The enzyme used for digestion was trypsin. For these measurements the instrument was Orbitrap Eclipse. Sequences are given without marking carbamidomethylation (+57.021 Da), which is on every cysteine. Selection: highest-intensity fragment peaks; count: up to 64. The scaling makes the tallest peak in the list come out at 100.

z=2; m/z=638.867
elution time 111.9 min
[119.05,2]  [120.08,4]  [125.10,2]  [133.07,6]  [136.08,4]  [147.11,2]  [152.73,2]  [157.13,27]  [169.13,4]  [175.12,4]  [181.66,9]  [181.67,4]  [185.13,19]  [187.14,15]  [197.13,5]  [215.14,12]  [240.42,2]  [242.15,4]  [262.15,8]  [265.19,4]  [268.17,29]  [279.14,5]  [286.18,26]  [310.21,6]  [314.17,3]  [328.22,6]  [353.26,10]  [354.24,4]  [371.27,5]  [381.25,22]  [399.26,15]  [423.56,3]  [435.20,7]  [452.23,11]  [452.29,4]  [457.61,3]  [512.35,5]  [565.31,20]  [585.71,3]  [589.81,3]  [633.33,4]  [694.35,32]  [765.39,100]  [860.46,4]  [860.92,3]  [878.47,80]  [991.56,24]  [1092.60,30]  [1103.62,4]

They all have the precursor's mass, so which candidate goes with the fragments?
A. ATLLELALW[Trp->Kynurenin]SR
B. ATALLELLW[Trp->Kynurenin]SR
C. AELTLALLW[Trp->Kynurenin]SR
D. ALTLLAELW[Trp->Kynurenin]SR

Choice D (ALTLLAELW[Trp->Kynurenin]SR). A count of matched b and y ions gives 8 for A, 4 for B, 5 for C and 13 for D.

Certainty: 90%
Peak identities: 765.39 (y6), 878.47 (y7), 694.35 (y5), 1092.60 (y9), 268.17 (b3-H2O), 157.13 (a2), 286.18 (b3), 991.56 (y8), 381.25 (b4-H2O), 565.31 (y4), 185.13 (b2), 399.26 (b4), 187.14 (int(LT-CO)), 215.14 (int(LT)), 452.23 (y3), 262.15 (y2), 435.20 (y3-NH3), 328.22 (int(LTL)), 310.21 (int(LTL-H2O)), 371.27 (a4), 512.35 (b5), 197.13 (int(LT-H2O)), 175.12 (y1), 860.46 (y7-H2O), 314.17 (int(LAE))